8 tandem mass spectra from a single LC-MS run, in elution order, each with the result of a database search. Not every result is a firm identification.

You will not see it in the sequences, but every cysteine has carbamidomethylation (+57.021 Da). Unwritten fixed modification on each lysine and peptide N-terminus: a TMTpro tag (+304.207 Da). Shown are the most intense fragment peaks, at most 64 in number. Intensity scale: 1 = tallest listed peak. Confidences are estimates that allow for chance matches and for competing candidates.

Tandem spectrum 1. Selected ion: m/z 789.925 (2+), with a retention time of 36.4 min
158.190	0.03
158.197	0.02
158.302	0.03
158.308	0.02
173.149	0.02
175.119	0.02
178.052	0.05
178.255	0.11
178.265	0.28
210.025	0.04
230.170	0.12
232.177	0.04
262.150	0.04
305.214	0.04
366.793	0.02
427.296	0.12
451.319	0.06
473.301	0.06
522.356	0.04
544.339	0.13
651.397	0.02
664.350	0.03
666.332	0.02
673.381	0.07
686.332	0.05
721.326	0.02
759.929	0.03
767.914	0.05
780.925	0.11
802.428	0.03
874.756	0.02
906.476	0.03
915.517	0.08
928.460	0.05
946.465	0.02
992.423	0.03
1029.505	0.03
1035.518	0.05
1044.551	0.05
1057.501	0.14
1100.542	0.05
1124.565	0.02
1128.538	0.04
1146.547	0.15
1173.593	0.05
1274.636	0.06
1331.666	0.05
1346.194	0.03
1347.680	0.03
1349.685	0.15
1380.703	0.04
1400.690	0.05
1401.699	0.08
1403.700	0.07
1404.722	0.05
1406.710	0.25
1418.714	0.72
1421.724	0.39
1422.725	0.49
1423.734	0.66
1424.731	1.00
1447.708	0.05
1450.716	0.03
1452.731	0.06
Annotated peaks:
| m/z | ion |
|---|---|
| 451.32 | y1 |
| 522.36 | y2 |
| 673.38 | y3 |
| 802.43 | y4 |
| 915.52 | y5 |
| 1044.55 | y6 |
| 1173.59 | y7 |
| 664.35 | b3 |
| 906.48 | b5 |
| 1057.50 | b6 |
| 1128.54 | b7 |
| 1029.51 | a6 |
| 1100.54 | a7 |
| 780.93 | p-H2O^2+ |
| 305.21 | cleaved tag |
Candidate: TEELEEAK, carrying a sodium ion in place of a proton (+21.982 Da) at an undetermined site
Probability: 40%
Competing matches: anything else (60%)

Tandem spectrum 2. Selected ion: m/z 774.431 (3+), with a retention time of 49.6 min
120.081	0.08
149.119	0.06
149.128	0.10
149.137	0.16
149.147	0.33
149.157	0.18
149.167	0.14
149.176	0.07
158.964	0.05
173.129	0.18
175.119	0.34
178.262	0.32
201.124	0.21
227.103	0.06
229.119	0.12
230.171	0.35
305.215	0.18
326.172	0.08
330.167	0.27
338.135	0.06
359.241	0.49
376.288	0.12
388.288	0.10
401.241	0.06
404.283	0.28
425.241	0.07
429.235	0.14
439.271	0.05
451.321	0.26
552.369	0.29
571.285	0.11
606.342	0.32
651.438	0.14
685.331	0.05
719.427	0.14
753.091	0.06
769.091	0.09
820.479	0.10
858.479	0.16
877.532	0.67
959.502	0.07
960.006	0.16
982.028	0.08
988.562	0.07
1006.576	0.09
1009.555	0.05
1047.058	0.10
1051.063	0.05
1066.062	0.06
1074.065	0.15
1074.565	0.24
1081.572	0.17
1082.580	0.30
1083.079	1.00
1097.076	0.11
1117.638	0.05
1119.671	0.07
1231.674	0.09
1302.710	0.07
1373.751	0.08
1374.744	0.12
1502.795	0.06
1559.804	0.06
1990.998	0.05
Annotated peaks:
| m/z | ion |
|---|---|
| 175.12 | y1 |
| 359.24 | y3 |
| 571.29 | y5 |
| 685.33 | y6 |
| 1117.64 | y7 |
| 1231.67 | y8 |
| 1302.71 | y9 |
| 1373.75 | y10 |
| 858.48 | y13^2+ |
| 959.50 | y15^2+ |
| 404.28 | b1 |
| 606.34 | b3 |
| 719.43 | b4 |
| 820.48 | b5 |
| 982.03 | b13^2+ |
| 376.29 | a1 |
| 330.17 | internal DLT |
| 305.22 | cleaved tag |
| 1374.74 | y10 iso1 |
Candidate: VSDLTQAANKNN(-17.03)DALR
Probability: 45%
Competing matches: VSDLTQAANKN(-17.03)NDALR (25%); anything else (30%)
Too few site-determining ions to place the modification firmly.

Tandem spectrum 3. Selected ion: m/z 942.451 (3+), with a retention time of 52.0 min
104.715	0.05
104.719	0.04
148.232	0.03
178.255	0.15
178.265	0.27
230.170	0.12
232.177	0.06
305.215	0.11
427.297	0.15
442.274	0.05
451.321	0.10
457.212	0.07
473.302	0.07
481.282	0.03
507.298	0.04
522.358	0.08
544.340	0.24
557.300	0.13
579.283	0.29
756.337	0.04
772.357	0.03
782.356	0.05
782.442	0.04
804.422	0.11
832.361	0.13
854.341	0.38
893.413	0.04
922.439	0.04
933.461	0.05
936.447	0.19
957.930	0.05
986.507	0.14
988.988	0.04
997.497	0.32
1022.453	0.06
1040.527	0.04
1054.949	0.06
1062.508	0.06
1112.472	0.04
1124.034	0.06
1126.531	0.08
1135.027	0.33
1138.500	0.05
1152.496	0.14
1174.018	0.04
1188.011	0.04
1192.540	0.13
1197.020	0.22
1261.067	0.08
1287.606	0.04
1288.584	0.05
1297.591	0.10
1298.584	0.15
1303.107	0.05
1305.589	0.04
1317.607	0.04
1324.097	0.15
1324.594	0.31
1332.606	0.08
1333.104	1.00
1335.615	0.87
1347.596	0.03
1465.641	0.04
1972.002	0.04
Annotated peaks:
| m/z | ion |
|---|---|
| 451.32 | y1 |
| 522.36 | y2 |
| 782.44 | y4 |
| 1040.53 | y6 |
| 1972.00 | y13 |
| 986.51 | y13^2+ |
| 1135.03 | y15^2+ |
| 1192.54 | y16^2+ |
| 442.27 | b1 |
| 557.30 | b2 |
| 854.34 | b4 |
| 893.41 | b11^2+ |
| 957.93 | b12^2+ |
| 1022.45 | b13^2+ |
| 1152.50 | b15^2+ |
| 1188.01 | b16^2+ |
| 1062.51 | b6-H2O |
| 936.45 | p-H2O^3+ |
| 305.22 | cleaved tag |
Candidate: HDCDLLREQYEEEMEAK with a sodium ion in place of a proton (+21.982 Da) (unlocalised)
Probability: 90%

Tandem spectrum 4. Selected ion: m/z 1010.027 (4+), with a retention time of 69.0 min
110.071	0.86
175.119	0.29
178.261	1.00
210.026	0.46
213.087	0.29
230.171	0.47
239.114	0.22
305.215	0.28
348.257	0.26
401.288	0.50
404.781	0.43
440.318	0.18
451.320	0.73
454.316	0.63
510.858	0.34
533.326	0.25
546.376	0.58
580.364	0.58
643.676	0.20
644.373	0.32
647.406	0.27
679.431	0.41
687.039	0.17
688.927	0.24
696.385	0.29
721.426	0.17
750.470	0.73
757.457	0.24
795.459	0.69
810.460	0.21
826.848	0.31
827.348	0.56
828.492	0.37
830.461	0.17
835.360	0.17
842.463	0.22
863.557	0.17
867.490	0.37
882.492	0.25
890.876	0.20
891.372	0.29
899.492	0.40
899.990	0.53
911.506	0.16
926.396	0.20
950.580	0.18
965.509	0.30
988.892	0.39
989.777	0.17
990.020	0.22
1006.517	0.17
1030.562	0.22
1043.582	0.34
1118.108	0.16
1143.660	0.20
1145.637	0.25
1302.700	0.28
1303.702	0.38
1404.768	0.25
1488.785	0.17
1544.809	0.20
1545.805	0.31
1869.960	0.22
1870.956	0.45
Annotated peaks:
| m/z | ion |
|---|---|
| 175.12 | y1 |
| 401.29 | y3 |
| 644.37 | y5 |
| 757.46 | y6 |
| 828.49 | y7 |
| 1043.58 | y9 |
| 1302.70 | y12 |
| 1544.81 | y15 |
| 1869.96 | y18 |
| 404.78 | b2^2+ |
| 454.32 | b3^2+ |
| 510.86 | b4^2+ |
| 546.38 | b5^2+ |
| 842.46 | b10^2+ |
| 899.49 | b11^2+ |
| 110.07 | imm. H |
| 305.22 | cleaved tag |
| 899.99 | b11^2+ iso1 |
| 1303.70 | y12 iso1 |
| 1545.81 | y15 iso1 |
| 1870.96 | y18 iso1 |
Candidate: KAVLASM(+15.99)DNENMHTPDIGGQGTTSQAIQDIIR picked at isotope +1
Probability: 85%
Competing matches: anything else (15%)
Theoretical neutral mass: 4035.0651 Da
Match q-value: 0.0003
Order taken from the database: K1-A2, S6-E10, M12-T14, P15-I17, G18-Q20, G21-T23, S24-Q25, Q28-D29

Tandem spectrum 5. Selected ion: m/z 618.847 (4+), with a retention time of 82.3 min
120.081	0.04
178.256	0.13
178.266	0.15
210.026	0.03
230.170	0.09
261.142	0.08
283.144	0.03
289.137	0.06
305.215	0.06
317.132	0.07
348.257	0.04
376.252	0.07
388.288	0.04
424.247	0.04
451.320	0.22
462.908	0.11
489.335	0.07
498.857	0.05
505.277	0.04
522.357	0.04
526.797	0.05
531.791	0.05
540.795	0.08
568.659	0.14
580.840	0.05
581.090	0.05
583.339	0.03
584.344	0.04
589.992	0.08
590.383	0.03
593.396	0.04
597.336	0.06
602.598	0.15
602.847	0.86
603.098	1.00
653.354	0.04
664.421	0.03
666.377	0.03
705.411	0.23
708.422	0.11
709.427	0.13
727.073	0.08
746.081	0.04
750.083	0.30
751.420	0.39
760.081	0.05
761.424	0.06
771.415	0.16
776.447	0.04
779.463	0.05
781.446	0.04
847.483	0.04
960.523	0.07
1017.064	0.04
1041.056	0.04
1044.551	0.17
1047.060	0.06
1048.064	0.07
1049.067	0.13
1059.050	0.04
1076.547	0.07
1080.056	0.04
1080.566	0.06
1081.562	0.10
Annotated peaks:
| m/z | ion |
|---|---|
| 451.32 | y1 |
| 498.86 | y3^2+ |
| 589.99 | y10^3+ |
| 1049.07 | y13^2+ |
| 376.25 | b1 |
| 489.34 | b2 |
| 590.38 | b3 |
| 705.41 | b4 |
| 776.45 | b5 |
| 847.48 | b6 |
| 1017.06 | y13-CH4SO^2+ |
| 348.26 | a1 |
| 602.85 | p-CH4SO^4+ |
| 305.22 | cleaved tag |
| 603.10 | p-CH4SO^4+ iso1 |
Candidate: AITDAAM(+15.99)MAEELKK, carrying a sodium ion in place of a proton (+21.982 Da) at an undetermined site
Probability: 20%
Competing matches: AITDAAMM(+15.99)AEELKK and a sodium ion in place of a proton (+21.982 Da), position not fixed by the fragments (20%); anything else (60%)
Too few site-determining ions to place the modification firmly.

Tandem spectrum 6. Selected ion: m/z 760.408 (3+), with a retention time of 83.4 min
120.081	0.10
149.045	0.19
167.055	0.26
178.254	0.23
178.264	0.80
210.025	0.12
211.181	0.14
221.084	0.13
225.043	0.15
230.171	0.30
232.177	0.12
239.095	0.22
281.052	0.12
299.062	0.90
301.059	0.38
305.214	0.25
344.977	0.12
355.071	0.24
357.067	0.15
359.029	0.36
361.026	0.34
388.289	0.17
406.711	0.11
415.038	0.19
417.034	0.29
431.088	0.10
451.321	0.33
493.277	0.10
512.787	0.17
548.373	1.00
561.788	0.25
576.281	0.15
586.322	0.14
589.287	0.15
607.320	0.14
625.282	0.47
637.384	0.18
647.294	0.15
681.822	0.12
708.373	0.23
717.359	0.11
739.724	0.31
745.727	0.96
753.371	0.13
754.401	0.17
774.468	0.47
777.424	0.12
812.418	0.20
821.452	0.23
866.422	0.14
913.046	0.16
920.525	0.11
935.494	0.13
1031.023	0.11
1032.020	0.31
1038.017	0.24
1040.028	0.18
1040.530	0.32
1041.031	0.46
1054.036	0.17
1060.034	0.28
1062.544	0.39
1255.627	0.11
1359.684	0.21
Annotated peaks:
| m/z | ion |
|---|---|
| 451.32 | y1 |
| 548.37 | y2 |
| 812.42 | y4 |
| 406.71 | y4^2+ |
| 512.79 | y6^2+ |
| 1359.68 | y9 |
| 493.28 | b2 |
| 607.32 | b3 |
| 708.37 | b4 |
| 821.45 | b5 |
| 920.53 | b6 |
| 1255.63 | b9 |
| 561.79 | y7-NH3^2+ |
| 777.42 | y11-H2O^2+ |
| 754.40 | p-H2O^3+ |
| 305.21 | cleaved tag |
Candidate: GMNTLVGYDLVPEPK with a potassium ion in place of a proton (+37.956 Da) (unlocalised)
Probability: 90%

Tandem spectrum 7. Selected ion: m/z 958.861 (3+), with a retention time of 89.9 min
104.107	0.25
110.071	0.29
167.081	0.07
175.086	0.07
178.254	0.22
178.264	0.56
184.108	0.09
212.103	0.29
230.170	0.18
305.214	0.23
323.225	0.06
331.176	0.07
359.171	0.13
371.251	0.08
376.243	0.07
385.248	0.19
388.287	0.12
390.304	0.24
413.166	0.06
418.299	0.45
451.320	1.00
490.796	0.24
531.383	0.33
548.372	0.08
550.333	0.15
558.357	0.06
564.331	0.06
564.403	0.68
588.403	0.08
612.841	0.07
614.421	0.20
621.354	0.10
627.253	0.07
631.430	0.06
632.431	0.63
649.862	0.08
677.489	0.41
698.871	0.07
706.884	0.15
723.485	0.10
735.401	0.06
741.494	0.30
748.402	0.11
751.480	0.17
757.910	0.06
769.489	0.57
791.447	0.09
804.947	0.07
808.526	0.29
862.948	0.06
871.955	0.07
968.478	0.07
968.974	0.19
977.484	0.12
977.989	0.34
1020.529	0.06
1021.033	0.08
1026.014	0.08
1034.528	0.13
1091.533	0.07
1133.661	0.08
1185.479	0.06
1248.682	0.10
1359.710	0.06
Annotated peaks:
| m/z | ion |
|---|---|
| 451.32 | y1 |
| 564.40 | y2 |
| 677.49 | y3 |
| 808.53 | y4 |
| 1133.66 | y7 |
| 1248.68 | y8 |
| 418.30 | b1 |
| 531.38 | b2 |
| 632.43 | b3 |
| 769.49 | b4 |
| 385.25 | b4^2+ |
| 490.80 | b6^2+ |
| 564.33 | b7^2+ |
| 621.35 | b8^2+ |
| 649.86 | b9^2+ |
| 706.88 | b10^2+ |
| 977.48 | b15^2+ |
| 614.42 | b3-H2O |
| 751.48 | b4-H2O |
| 376.24 | b4-H2O^2+ |
| 612.84 | b8-NH3^2+ |
| 748.40 | b11-H2O^2+ |
| 804.95 | b12-H2O^2+ |
| 862.95 | b13-NH3^2+ |
| 968.48 | b15-H2O^2+ |
| 968.97 | b15-NH3^2+ |
| 390.30 | a1 |
| 741.49 | a4 |
| 184.11 | internal PN-CO |
| 212.10 | internal PN |
| 359.17 | internal PNF |
| 110.07 | imm. H |
| 305.21 | cleaved tag |
Candidate: IITHPNFNGNTLDN(-17.03)DIMLIK
Probability: 60%
Competing matches: anything else (40%)

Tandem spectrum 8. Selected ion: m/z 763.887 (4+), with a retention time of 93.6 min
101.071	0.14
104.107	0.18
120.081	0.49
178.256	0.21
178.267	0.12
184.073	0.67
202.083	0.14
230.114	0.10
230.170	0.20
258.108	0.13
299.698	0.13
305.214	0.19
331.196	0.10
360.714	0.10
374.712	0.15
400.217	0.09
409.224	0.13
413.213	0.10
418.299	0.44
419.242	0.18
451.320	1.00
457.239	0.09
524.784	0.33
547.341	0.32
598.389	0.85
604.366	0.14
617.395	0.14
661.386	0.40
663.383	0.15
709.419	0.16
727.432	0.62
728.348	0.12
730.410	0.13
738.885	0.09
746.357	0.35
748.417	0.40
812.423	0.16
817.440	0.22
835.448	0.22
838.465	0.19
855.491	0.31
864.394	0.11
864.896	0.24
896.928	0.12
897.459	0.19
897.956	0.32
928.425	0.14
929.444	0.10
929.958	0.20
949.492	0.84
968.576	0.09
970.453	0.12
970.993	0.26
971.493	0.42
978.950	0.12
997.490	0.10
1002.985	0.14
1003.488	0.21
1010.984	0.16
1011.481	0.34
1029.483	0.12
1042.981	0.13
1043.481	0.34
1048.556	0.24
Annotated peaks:
| m/z | ion |
|---|---|
| 451.32 | y1 |
| 598.39 | y2 |
| 299.70 | y2^2+ |
| 727.43 | y3 |
| 855.49 | y4 |
| 968.58 | y5 |
| 738.89 | y9^2+ |
| 812.42 | y10^2+ |
| 1002.99 | y13^2+ |
| 418.30 | b1 |
| 547.34 | b2 |
| 604.37 | b3 |
| 661.39 | b4 |
| 748.42 | b5 |
| 835.45 | b6 |
| 949.49 | b7 |
| 1048.56 | b8 |
| 709.42 | y3-H2O |
| 838.47 | y4-NH3 |
| 419.24 | y4-H2O^2+ |
| 970.99 | y13-CH4SO^2+ |
| 730.41 | b5-H2O |
| 817.44 | b6-H2O |
| 184.07 | internal SN-H2O |
| 202.08 | internal SN |
| 230.11 | internal QT |
| 258.11 | internal QE |
| 101.07 | imm. Q |
| 120.08 | imm. F |
| 305.21 | cleaved tag |
| 971.49 | y13-CH4SO^2+ iso1 |
| 1003.49 | y13^2+ iso1 |
Candidate: IEGGSSNVFSM(+15.99)FEQTQIQEFK with a sodium ion in place of a proton (+21.982 Da); the site is not settled
Probability: 90%

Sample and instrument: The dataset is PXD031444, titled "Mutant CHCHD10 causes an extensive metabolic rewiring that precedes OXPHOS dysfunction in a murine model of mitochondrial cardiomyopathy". organism=Mus musculus. Recorded for this sample: material: heart. Cleavage enzyme: trypsin. Setup: Orbitrap Fusion Lumos, HCD.